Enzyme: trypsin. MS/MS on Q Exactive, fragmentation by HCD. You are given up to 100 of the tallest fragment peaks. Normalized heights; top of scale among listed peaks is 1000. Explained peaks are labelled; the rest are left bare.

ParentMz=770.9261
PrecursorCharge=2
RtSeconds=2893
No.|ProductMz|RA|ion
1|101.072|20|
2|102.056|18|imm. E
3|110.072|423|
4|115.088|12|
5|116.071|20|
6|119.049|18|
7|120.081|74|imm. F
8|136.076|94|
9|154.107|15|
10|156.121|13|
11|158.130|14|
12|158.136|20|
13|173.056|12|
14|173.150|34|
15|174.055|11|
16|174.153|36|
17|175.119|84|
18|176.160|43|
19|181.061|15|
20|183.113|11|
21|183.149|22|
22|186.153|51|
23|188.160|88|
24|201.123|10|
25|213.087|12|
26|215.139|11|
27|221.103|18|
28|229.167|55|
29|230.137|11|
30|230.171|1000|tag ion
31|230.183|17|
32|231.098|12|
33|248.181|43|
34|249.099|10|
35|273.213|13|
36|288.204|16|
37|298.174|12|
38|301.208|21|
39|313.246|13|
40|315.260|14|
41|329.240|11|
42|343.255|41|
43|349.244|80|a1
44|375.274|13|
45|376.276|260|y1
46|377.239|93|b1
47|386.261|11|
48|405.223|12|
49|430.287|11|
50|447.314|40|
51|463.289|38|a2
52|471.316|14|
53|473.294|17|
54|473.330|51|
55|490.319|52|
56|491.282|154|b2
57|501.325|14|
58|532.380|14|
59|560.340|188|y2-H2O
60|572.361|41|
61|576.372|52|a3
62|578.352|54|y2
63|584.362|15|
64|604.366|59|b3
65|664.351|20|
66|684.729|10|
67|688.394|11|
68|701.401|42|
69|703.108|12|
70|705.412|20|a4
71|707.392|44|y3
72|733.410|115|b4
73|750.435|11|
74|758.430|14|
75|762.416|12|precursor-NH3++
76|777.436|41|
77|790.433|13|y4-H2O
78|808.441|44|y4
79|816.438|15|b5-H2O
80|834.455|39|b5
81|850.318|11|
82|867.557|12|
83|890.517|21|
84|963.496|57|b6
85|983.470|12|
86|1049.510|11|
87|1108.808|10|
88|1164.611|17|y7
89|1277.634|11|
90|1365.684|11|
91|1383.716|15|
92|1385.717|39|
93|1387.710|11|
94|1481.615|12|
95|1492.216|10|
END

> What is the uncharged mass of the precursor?
Applying (m/z − 1.00728) × 2 yields 1539.838 Da.

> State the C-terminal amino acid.
Lysine, written K.

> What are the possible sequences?
[TMT6plex]-FNLETEW[Oxidation]K[TMT6plex]
Reliability: fairly confident

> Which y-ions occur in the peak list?
y1, y2, y3, y4 and y7.

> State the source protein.
Dynamin-like GTPase OPA1, mitochondrial (Opa1, P58281), residues 572 to 579; number of other genes with the same peptide: 1.